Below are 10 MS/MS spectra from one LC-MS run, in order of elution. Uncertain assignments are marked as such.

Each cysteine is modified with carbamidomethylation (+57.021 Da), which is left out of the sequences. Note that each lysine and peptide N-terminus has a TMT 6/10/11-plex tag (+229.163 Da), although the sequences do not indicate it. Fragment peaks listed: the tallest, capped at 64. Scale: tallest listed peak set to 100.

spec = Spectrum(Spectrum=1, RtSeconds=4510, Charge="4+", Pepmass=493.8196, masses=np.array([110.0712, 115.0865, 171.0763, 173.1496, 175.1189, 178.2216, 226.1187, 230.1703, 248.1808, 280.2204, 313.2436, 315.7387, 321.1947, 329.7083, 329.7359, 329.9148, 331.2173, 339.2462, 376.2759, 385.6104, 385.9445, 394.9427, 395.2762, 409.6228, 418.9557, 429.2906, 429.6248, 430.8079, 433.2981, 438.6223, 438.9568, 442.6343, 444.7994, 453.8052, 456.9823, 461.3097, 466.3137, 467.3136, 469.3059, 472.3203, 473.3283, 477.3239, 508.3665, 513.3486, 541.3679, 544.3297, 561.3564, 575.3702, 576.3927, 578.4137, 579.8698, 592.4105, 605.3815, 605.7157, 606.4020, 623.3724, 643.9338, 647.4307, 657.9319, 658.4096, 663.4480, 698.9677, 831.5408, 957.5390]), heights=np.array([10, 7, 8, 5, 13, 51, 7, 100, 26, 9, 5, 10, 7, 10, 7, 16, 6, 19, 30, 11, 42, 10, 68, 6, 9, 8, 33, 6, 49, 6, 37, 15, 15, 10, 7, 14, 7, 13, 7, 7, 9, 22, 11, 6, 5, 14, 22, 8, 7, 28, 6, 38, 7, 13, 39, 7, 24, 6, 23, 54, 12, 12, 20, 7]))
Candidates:
#1 KAKPAMPQGK | 0.99
Theoretical neutral mass: 1971.2475 Da
From protein: ATP-citrate synthase (Acly, Q91V92)
Residues whose order the peaks leave open: K1-A2, P4-A5
Fragment assignments: tag ion (230.17); y4-NH3^2+ (321.19); y4^2+ (329.71); b2^2+ (329.74); b3^3+ (339.25); y1 (376.28); b5^3+ (395.28); y2 (433.30); b6^3+ (438.96); b3^2+ (508.37); y3-NH3 (544.33); y3 (561.36); b5^2+ (592.41); b6^2+ (657.93); y4 (658.41); y7 (957.54)

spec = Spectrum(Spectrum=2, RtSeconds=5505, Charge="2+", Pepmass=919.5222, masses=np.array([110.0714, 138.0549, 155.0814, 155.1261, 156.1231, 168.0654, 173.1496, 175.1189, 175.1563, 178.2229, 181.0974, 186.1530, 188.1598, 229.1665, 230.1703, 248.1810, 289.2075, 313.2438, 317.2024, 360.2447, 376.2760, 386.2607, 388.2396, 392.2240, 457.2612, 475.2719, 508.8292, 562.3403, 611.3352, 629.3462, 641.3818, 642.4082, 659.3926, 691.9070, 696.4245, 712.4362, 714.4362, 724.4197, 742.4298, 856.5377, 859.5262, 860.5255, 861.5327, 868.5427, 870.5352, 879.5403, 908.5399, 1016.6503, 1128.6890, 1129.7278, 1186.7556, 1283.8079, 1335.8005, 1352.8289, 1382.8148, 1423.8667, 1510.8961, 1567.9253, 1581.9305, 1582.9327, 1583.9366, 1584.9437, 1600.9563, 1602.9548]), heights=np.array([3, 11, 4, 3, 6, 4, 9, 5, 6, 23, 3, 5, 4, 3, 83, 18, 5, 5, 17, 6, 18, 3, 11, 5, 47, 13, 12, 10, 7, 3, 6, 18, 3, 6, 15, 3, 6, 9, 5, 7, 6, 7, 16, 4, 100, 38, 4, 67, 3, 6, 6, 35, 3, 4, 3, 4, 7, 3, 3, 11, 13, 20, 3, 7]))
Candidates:
#1 SAS(ph)PGLPKGEK | 0.99
Theoretical neutral mass: 1837.0319 Da
Residues whose order the peaks leave open: P7-K8, G9-E10
Fragment assignments: int PG (155.08); tag ion (230.17); a1 (289.21); b1 (317.20); a2 (360.24); y1 (376.28); b2 (388.24); b3-H3PO4 (457.26); y5^2+ (508.83); y3 (562.34); b5-H3PO4 (611.34); int PKGE (641.38); y8^2+ (642.41); y10-H3PO4^2+ (712.44); b6-H3PO4 (724.42); prec-H3PO4^2+ (870.54); y5 (1016.65); y6 (1129.73); y7 (1186.76); y8 (1283.81); y9-H3PO4 (1352.83); y10-H3PO4 (1423.87)

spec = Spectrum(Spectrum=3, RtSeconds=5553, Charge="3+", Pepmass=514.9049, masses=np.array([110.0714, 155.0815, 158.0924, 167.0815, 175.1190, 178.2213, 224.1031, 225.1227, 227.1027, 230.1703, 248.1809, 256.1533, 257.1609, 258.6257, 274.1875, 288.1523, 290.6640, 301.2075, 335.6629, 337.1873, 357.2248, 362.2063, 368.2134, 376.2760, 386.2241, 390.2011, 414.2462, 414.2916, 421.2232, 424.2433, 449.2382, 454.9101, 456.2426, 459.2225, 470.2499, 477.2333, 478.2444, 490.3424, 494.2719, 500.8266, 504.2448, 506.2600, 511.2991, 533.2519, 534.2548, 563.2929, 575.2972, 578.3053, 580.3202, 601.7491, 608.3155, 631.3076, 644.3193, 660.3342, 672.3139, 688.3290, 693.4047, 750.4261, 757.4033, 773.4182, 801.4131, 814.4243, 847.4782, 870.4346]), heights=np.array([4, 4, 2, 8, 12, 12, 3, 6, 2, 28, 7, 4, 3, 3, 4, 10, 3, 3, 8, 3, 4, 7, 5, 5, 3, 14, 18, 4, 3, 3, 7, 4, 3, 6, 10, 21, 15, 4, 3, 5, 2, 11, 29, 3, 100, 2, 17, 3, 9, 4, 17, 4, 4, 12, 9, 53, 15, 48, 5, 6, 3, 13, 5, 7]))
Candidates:
#1 CSGPGLS(ph)PGM(ox)VR | 0.99
Theoretical neutral mass: 1541.6934 Da
From protein: Filamin-A (Flna, Q8BTM8)
Residues whose order the peaks leave open: none
Fragment assignments: int GP (155.08); y1-NH3 (158.09); y1 (175.12); tag ion (230.17); y5-CH4SO^2+ (256.15); y2-NH3 (257.16); y2 (274.19); y5^2+ (288.15); y3-CH4SO (357.22); a1 (362.21); b1 (390.20); y4-CH4SO (414.25); y3 (421.22); a2 (449.24); y9-H3PO4^2+ (456.24); b2-H2O (459.22); b2 (477.23); y4 (478.24); a3 (506.26); y5-CH4SO (511.30); b3 (534.25); y5 (575.30); b4 (631.31); y6-H3PO4 (644.32); a5 (660.33); b5 (688.33); y7-H3PO4 (757.40); a6 (773.42); b6 (801.41); y8-H3PO4 (814.42); b7-H3PO4 (870.43)

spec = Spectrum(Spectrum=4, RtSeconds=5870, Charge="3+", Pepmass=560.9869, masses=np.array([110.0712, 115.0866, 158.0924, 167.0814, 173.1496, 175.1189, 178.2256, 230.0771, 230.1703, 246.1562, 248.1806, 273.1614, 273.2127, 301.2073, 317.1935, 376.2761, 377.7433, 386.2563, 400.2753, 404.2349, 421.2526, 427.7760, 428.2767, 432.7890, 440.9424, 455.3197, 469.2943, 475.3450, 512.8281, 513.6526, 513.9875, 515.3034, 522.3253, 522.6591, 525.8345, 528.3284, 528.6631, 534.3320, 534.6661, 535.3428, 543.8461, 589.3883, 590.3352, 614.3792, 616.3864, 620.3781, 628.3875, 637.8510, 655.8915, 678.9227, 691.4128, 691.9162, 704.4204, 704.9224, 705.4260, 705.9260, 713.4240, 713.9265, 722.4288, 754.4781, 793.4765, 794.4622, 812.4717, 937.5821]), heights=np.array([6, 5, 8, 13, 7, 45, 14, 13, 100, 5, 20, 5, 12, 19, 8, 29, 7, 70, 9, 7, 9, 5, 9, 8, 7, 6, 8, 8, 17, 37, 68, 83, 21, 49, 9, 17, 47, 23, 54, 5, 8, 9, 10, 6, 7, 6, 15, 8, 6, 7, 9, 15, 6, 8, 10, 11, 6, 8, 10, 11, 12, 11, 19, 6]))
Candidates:
#1 AVDITT(ph)PKAAR | 0.95
#2 AVDIT(ph)TPKAAR | 0.05
Theoretical neutral mass: 1679.9377 Da
From protein: PC4 and SFRS1-interacting protein (Psip1, Q99JF8)
Residues whose order the peaks leave open: T5-T6, P7-K8
Fragment assignments (first sequence): y1-NH3 (158.09); y1 (175.12); tag ion (230.17); y2 (246.16); a1 (273.21); b1 (301.21); y3 (317.19); y5-NH3^2+ (377.74); y5^2+ (386.26); b2 (400.28); y6-H3PO4^2+ (427.78); b3 (515.30); prec-H3PO4^3+ (528.33); b4 (628.39); y5-NH3 (754.48); b6-H3PO4 (812.47)

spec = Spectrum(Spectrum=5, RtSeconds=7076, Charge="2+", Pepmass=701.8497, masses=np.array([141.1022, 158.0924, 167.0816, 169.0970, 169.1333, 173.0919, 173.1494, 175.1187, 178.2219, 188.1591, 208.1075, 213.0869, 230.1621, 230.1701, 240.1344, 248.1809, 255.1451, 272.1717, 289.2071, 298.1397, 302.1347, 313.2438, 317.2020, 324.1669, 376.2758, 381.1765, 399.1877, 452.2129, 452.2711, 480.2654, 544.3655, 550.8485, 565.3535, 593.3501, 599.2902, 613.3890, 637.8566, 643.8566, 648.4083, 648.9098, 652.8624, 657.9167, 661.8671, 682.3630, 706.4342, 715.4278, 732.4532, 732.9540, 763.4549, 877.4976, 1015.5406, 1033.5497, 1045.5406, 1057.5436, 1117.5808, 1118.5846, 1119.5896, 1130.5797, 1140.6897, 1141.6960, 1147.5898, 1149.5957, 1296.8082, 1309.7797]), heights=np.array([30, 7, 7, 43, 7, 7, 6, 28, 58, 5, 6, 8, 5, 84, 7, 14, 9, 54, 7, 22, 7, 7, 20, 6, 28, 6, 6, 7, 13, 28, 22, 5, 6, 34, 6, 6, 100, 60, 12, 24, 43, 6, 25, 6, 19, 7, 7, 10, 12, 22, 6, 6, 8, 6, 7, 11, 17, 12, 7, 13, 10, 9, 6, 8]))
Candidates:
#1 SYLLGNSS(ph)PR | 0.95
Theoretical neutral mass: 1401.6856 Da
Residues whose order the peaks leave open: S7-S8
Fragment assignments: y1-NH3 (158.09); y1 (175.12); tag ion (230.17); y2-NH3 (255.15); y2 (272.17); a1 (289.21); b1 (317.20); a2 (452.27); b2 (480.27); a3 (565.35); b3 (593.35); y6-H3PO4 (599.29); prec-H3PO4^2+ (652.86); b4 (706.43); b5 (763.45); b6 (877.50); b8-H3PO4 (1033.55)

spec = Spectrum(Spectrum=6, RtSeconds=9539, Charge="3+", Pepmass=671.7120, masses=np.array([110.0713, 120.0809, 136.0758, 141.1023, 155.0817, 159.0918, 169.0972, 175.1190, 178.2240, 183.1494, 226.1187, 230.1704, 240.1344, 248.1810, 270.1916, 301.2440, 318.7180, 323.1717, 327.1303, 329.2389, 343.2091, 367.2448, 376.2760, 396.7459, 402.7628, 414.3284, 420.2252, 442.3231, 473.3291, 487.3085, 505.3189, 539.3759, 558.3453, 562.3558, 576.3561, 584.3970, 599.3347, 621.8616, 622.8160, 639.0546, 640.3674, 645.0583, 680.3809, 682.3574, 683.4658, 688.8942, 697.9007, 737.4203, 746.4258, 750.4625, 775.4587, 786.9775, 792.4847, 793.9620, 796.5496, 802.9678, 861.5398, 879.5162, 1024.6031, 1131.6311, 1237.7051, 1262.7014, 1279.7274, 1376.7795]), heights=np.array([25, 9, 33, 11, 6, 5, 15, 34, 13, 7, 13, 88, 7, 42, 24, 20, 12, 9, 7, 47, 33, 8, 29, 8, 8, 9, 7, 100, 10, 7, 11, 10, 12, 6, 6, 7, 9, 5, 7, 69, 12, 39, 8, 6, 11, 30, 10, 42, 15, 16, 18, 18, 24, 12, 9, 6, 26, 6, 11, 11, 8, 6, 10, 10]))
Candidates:
#1 VLPPPAGYVPIRT(ph)PAR | 0.99
Theoretical neutral mass: 2012.1175 Da
From protein: Splicing factor 3B subunit 1 (Sf3b1, Q99NB9)
Residues whose order the peaks leave open: P4-G7, V9-T13, P14-A15
Fragment assignments: imm. Y (136.08); int PA-CO (141.10); int PA (169.10); y1 (175.12); int PAG (226.12); tag ion (230.17); int IR (270.19); a1 (301.24); int PPAG (323.17); b1 (329.24); y3 (343.21); int PIR (367.24); y7-H3PO4^2+ (396.75); a2 (414.33); int PPPAG (420.23); b2 (442.32); b3 (539.38); prec-H3PO4^3+ (639.05); y12-H3PO4^2+ (640.37); y13-H3PO4^2+ (688.89); y14-H3PO4^2+ (737.42); b13-H3PO4^2+ (786.98); y7-H3PO4 (792.48); y15-H3PO4^2+ (793.96); b7 (861.54); b8 (1024.60); y12-H3PO4 (1279.73); y13-H3PO4 (1376.78)

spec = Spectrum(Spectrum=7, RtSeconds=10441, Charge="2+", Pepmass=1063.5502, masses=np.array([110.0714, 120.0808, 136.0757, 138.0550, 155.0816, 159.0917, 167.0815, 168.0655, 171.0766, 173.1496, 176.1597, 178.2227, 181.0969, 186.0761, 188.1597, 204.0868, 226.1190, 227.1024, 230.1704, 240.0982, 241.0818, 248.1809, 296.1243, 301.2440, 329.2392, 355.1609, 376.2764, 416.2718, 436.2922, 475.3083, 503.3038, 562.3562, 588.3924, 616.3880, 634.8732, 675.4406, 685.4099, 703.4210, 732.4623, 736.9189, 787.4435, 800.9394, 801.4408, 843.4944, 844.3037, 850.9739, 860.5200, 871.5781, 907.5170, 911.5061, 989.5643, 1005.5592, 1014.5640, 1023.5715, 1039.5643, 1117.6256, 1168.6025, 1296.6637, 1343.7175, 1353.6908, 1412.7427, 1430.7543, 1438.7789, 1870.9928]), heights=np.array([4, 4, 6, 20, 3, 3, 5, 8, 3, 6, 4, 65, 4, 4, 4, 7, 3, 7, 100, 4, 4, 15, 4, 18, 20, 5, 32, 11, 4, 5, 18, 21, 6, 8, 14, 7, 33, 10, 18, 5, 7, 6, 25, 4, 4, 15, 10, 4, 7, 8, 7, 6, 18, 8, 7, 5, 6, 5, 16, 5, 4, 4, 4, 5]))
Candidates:
#1 VSSLS(ph)PEQEQGLWK | 0.99
Theoretical neutral mass: 2125.0862 Da
From protein: Protein FAM76B (Fam76b, Q80XP8)
Residues whose order the peaks leave open: P6-E7
Fragment assignments: imm. W (159.09); int PE (227.10); tag ion (230.17); a1 (301.24); b1 (329.24); int PEQ (355.16); y1 (376.28); b2 (416.27); a3 (475.31); b3 (503.30); y2 (562.36); a4 (588.39); b4 (616.39); y3 (675.44); b5-H3PO4 (685.41); y4 (732.46); y5-NH3 (843.49); y5 (860.52); b7-H3PO4 (911.51); y6 (989.56); prec-H3PO4^2+ (1014.56); b8-H3PO4 (1039.56); y7 (1117.63); b9-H3PO4 (1168.60); b10-H3PO4 (1296.66); y9 (1343.72); b11-H3PO4 (1353.69); y10-H3PO4 (1412.74)

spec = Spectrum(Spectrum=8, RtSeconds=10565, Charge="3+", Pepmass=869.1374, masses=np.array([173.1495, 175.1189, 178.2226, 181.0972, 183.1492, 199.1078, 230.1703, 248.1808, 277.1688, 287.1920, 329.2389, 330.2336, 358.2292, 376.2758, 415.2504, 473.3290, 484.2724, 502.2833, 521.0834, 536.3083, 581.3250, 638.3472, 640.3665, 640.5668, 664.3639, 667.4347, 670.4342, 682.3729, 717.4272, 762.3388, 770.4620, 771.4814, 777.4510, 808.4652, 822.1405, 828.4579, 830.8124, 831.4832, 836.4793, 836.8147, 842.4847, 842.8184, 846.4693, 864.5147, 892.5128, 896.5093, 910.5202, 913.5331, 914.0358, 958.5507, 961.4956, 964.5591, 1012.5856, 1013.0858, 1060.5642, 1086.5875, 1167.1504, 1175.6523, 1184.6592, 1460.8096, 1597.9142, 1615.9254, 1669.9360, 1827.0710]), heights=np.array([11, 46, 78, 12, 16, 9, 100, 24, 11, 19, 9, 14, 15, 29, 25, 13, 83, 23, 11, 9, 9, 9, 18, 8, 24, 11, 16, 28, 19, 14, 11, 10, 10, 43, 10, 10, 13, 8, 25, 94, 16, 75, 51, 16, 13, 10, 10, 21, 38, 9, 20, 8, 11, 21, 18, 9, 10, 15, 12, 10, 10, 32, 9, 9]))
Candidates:
#1 GAGS(ph)PTPLPTKVDEATSGLIR | 0.75
#2 GAGSPT(ph)PLPTKVDEATSGLIR | 0.20
From protein: BRD4-interacting chromatin-remodeling complex-associated protein (Bicra, F8VPZ9)
Fragment assignments (first sequence): y1 (175.12); tag ion (230.17); b1 (287.19); a2 (330.23); b2 (358.23); b3 (415.25); b4-H3PO4 (484.27); b5-H3PO4 (581.33); b6-H3PO4 (682.37); y7 (717.43); b6-H2O (762.34); int PTKVD (770.46); y13^2+ (808.47); y8-H2O (828.46); b13-H3PO4^2+ (831.48); prec-H3PO4^3+ (836.48); y8 (846.47); b8-H3PO4 (892.51); y15^2+ (913.53); y15^2+ 13C (914.04); y9 (961.50); y17^2+ (1012.59); y17^2+ 13C (1013.09); y10 (1060.56); b20-H3PO4^2+ (1167.15); y13-H2O (1597.91); y13 (1615.93)
Probably mixed in: VEVITGEEAESNVLQIQCK, charge 3, m/z 868.80; its peaks: y1 (376.28); y2 (536.31); y3 (664.36); b4 (670.43); b5 (771.48); y4 (777.45); b8 (1086.59)

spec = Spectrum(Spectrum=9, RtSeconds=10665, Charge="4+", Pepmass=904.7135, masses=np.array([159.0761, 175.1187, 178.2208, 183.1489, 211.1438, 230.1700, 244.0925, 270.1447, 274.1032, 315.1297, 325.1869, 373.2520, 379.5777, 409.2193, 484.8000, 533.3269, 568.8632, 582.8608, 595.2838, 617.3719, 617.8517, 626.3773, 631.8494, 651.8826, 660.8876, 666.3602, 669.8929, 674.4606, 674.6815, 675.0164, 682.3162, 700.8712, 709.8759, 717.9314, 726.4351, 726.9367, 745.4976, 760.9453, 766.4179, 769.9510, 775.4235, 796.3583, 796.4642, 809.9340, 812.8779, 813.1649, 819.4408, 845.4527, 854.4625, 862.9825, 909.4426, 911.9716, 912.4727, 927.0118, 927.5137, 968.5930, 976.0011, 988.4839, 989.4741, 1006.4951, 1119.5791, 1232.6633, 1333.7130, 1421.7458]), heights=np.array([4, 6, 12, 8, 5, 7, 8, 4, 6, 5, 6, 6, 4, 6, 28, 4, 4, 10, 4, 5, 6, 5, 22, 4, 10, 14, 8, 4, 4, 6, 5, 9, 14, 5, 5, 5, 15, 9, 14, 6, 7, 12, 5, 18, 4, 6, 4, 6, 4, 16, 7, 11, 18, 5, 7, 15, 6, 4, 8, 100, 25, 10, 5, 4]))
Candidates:
#1 SKAPGS(ph)PVSSLSADQASSSTLLPLNSGEFSR | 0.99
Theoretical neutral mass: 3614.8235 Da
From protein: Tether containing UBX domain for GLUT4 (Aspscr1, Q8VBT9)
Residues whose order the peaks leave open: S1-K2, P4-V8, S9-L11, S12-A13, A16-S19, G27-E28, F29-S30
Fragment assignments: int SA (159.08); y1 (175.12); int LP-CO (183.15); int LP (211.14); tag ion (230.17); int DQ (244.09); int SAD (274.10); int ADQ (315.13); int PLN (325.19); b3^2+ (373.25); y3 (409.22); b6-H3PO4^2+ (484.80); b7-H3PO4^2+ (533.33); b8-H3PO4^2+ (582.86); y5 (595.28); b9-H3PO4^2+ (626.38); b8^2+ (631.85); b9-H2O^2+ (666.36); b10-H3PO4^2+ (669.89); b2 (674.46); y6 (682.32); b10-H2O^2+ (709.88); b11-H3PO4^2+ (726.44); b11-H3PO4^2+ 13C (726.94); b3 (745.50); b11-H2O^2+ (766.42); b12-H3PO4^2+ (769.95); b11^2+ (775.42); y7 (796.36); b12-H2O^2+ (809.93); b13-H2O^2+ (845.45); b13^2+ (854.46); b14-H3PO4^2+ (862.98); y8 (909.44); b14^2+ (911.97); b14^2+ 13C (912.47); b15-H3PO4^2+ (927.01); b15-H3PO4^2+ 13C (927.51); b6-H3PO4 (968.59); b15^2+ (976.00); y9-H2O (988.48); y9-NH3 (989.47); y9 (1006.50); y10 (1119.58); y11 (1232.66); y12 (1333.71)

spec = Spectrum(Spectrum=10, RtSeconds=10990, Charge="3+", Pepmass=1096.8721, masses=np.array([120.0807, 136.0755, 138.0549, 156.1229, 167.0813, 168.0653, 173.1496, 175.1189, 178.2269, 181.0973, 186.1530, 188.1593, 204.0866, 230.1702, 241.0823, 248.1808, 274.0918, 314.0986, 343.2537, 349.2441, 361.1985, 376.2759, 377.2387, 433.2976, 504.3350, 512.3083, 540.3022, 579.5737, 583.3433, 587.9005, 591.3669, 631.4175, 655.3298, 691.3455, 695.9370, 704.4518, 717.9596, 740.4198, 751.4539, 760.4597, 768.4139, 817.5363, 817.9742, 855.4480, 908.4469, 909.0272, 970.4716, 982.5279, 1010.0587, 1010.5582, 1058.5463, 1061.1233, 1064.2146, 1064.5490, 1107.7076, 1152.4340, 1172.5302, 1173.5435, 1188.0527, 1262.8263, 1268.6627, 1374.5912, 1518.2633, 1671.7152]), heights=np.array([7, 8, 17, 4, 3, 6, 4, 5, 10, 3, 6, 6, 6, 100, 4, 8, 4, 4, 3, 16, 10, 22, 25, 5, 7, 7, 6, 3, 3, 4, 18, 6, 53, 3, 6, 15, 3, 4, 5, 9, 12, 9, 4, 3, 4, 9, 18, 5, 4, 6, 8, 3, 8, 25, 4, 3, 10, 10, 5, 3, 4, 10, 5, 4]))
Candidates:
#1 FYDLSDSDSDLS(ph)DEESKILSQK | 0.98
Theoretical neutral mass: 3287.5943 Da
From protein: ESF1 homolog (Esf1, Q3V1V3)
Residues whose order the peaks leave open: S7-D8, S9-D10, L11-S12
Fragment assignments: imm. F (120.08); imm. Y (136.08); tag ion (230.17); a1 (349.24); y1 (376.28); b1 (377.24); y2 (504.34); a2 (512.31); b2 (540.30); y6^2+ (587.90); y3 (591.37); y7^2+ (631.42); b3 (655.33); y8^2+ (695.94); y4 (704.45); a4 (740.42); y9-H2O^2+ (751.45); y9^2+ (760.46); b4 (768.41); y5 (817.54); y10^2+ (817.97); b5 (855.45); y12-H3PO4^2+ (909.03); b6 (970.47); y14-H3PO4^2+ (1010.06); y14-H3PO4^2+ 13C (1010.56); prec-H3PO4^3+ (1064.21); prec-H3PO4^3+ 13C (1064.55); b8 (1172.53); b8 13C (1173.54); y19-H3PO4^2+ (1268.66); b10 (1374.59); b13-H3PO4 (1671.72)

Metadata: The analysed material came from Mus musculus. Sample conditions: strain: mouse embryonic fibroblasts; material: cells; medium: 25 mM glucose medium; extract: Fe-NTA phosphopeptide enrichment; mixed genotypes: IRE1 knockout and IRE1 knockout with IRE1-HA re-expression. Digest: trypsin. MS2 spectra: HCD, acquired on Orbitrap Fusion Lumos.